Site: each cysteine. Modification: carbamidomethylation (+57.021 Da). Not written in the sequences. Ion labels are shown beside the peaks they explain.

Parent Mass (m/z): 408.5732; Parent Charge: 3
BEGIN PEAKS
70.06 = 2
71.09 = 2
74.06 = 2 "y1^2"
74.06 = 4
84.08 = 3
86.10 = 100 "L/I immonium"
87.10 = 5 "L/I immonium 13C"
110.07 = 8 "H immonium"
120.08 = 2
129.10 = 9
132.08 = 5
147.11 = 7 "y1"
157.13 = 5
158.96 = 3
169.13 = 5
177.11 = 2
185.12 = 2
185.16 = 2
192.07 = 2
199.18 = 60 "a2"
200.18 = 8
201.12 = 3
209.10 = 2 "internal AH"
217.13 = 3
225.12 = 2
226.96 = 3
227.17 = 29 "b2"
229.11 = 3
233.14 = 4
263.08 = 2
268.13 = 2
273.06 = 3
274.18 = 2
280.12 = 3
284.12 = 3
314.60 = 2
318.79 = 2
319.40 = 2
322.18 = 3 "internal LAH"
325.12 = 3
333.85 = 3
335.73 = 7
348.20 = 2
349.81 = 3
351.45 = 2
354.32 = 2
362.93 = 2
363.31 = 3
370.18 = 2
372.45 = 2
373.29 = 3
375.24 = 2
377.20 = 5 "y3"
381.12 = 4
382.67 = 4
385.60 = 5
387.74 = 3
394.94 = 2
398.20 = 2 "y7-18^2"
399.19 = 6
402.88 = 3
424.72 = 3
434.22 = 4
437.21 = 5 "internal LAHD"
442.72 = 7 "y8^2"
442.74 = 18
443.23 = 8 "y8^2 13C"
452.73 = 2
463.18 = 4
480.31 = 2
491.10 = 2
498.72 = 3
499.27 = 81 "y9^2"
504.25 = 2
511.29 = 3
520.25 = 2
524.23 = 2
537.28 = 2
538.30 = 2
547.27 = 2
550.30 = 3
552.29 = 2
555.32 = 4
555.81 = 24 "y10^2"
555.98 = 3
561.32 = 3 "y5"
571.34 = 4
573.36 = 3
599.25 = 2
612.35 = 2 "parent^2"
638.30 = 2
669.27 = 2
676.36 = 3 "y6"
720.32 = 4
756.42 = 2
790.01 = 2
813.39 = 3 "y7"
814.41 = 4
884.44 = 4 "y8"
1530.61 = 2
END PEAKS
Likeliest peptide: LILAHDIATEK
Estimated probability: 99%
Modifications: none
Elemental formula: C55H94N14O17
Monoisotopic mass: 1222.6921 Da
Precursor mass error: +4.6 ppm
Explained intensity: 60%
Cleavages seen: 8 of 10
Precursor neutral mass: 1222.698 Da
Stretches of unproven order: I7-A8, T9-E10

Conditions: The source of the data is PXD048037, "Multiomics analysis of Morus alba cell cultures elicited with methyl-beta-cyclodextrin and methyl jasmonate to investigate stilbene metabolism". This sample is of Morus alba origin. Sample conditions: material: suspension culture cells; extract: total protein, phenol extraction, tryptic digest; time: 72 h. Protein digestion was performed with trypsin. These are CID spectra acquired on 6550 iFunnel Q-TOF LC/MS.